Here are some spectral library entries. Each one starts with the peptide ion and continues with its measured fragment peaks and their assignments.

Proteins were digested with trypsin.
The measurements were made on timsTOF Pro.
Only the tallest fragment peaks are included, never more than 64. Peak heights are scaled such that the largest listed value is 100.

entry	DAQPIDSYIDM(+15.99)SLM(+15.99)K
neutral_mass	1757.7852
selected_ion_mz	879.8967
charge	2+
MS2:
281.159[2] / 315.125[5] = b3+ / 326.170[4] = int PID / 394.174[2] = b4-H2O+ / 412.173[4] = b4+ / 414.207[2] /
469.251[2] / 494.269[5] = y4+ / 497.276[2] / 506.216[3] / 526.272[3] / 582.959[2] /
591.276[2] / 617.761[2] = y10++ / 640.281[2] = b6+ / 641.290[10] = y5+ / 672.361[2] / 689.347[5] = int PIDSYI /
708.447[2] / 713.832[2] = y12-H2O++ / 725.339[2] / 727.317[5] = b7+ / 732.313[2] / 737.394[2] /
738.471[2] / 742.288[3] / 756.327[9] = y6+ / 758.431[2] / 769.336[2] / 777.859[6] = y13-H2O++ /
786.860[2] = y13++ / 787.365[8] / 799.432[2] / 804.374[5] / 805.393[2] / 827.878[2] /
833.417[2] / 847.900[2] / 860.858[3] / 869.397[5] = y7+ / 870.403[8] / 890.393[2] = b8+ /
968.474[2] / 1003.458[2] = b9+ / 1005.460[2] / 1009.489[2] / 1027.583[2] / 1032.462[8] = y8+ /
1119.500[8] = y9+ / 1121.504[4] / 1170.508[4] / 1231.605[2] / 1234.524[12] = y10+ / 1238.526[3] /
1252.548[4] / 1283.603[2] = y11-CH4SO+ / 1347.577[4] = y11+ / 1349.627[2] / 1361.588[5] / 1380.663[13] = y12-CH4SO+ /
1444.655[100] = y12+ / 1446.658[14] / 1678.767[8] / 1759.878[14]
Assignment confidence: secure

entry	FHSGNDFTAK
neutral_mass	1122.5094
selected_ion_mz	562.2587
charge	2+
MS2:
285.136[8] = b2+ / 319.192[7] = y3+ / 359.208[3] / 372.164[3] = b3+ / 396.158[4] / 417.174[3] /
434.164[3] = int GNDF / 434.716[3] / 442.786[4] / 466.262[3] = y4+ / 476.196[4] / 489.122[3] /
490.800[3] / 496.261[4] / 516.235[3] / 535.208[3] / 544.753[14] / 545.744[5] /
553.265[10] = p-H2O++ / 554.253[4] / 574.234[4] / 595.310[7] / 622.245[9] / 640.241[4] = b6-H2O+ /
641.223[5] = b6-NH3+ / 657.272[7] / 658.262[16] = b6+ / 660.307[5] / 675.269[6] / 677.323[9] = y6-H2O+ /
685.824[5] / 693.274[5] / 695.322[11] = y6+ / 696.371[5] / 719.835[5] / 726.297[4] /
741.288[10] / 744.295[4] / 751.825[5] / 752.356[11] = y7+ / 762.312[3] / 805.325[5] = b7+ /
812.329[5] / 821.369[14] = y8-H2O+ / 839.383[69] = y8+ / 849.360[7] / 878.357[4] / 888.352[21] = b8-H2O+ /
893.372[3] / 897.408[5] / 906.377[18] = b8+ / 907.364[5] / 923.483[4] / 958.400[25] /
976.448[51] = y9+ / 978.427[11] / 986.421[7] / 994.441[4] / 1006.491[4] / 1106.496[26] /
1115.408[3] / 1123.508[100] = p+ / 1130.360[3] / 1439.664[9]
Assignment confidence: secure

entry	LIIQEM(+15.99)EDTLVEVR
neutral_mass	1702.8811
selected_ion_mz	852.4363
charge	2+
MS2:
227.180[11] / 274.189[10] = y2+ / 340.255[14] = b3+ / 388.245[21] / 403.228[31] = y3+ / 459.180[16] /
468.317[25] = b4+ / 502.295[24] = y4+ / 512.251[10] / 542.218[12] / 560.227[13] / 615.373[18] = y5+ /
631.801[9] / 632.317[18] / 655.333[11] / 673.819[21] = y11-H2O++ / 683.321[26] / 703.400[11] /
707.274[10] / 710.104[11] / 710.301[17] / 716.423[32] = y6+ / 718.233[10] / 740.363[12] /
744.376[16] / 746.324[19] / 796.399[29] / 800.383[9] / 812.432[10] / 831.448[23] = y7+ /
834.408[17] / 854.920[42] / 862.479[17] / 948.427[9] / 960.510[73] = y8+ / 988.465[10] = b8+ /
989.473[21] / 1043.540[10] / 1059.625[21] / 1071.488[19] = b9-H2O+ / 1107.530[23] = y9+ / 1109.527[20] /
1172.567[13] = y10-CH4SO+ / 1174.633[13] / 1199.549[10] / 1203.598[11] / 1218.570[14] = y10-H2O+ / 1236.587[81] = y10+ /
1284.612[14] / 1302.649[28] / 1348.606[48] / 1364.618[100] = y11+ / 1366.637[16] / 1413.698[20] = b12-NH3+ /
1460.695[32] = y12-NH3+ / 1477.738[99] = y12+ / 1478.715[46] / 1639.870[24] / 1685.776[41] / 1687.847[52] /
1700.878[13] / 1701.881[24] / 1704.883[90] / 1705.482[22]
Assignment confidence: secure